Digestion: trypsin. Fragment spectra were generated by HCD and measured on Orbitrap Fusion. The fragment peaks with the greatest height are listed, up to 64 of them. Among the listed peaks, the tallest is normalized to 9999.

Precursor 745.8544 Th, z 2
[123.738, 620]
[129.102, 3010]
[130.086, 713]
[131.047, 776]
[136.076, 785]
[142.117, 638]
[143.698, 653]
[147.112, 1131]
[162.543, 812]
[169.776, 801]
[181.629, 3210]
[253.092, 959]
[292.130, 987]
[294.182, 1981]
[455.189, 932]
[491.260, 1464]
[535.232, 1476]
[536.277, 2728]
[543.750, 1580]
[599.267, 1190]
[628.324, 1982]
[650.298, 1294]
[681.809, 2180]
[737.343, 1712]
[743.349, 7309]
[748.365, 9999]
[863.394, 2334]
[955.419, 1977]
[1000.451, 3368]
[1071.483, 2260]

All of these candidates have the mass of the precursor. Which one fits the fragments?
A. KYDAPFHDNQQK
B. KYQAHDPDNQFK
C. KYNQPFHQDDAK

Option B.

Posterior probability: 99%
Interpreted peaks:
  129.102 y1-H2O
  130.086 y1-NH3
  136.076 Y immonium
  147.112 y1
  253.092 int(HD)
  292.130 int(YQ)
  294.182 y2
  455.189 int(PDNQ)
  491.260 b4
  535.232 b9++
  536.277 y4
  599.267 b10++
  628.324 b5
  681.809 y11++
  737.343 parent-NH3++
  743.349 b6
  748.365 y6
  863.394 y7
  955.419 b8
  1000.451 y8
  1071.483 y9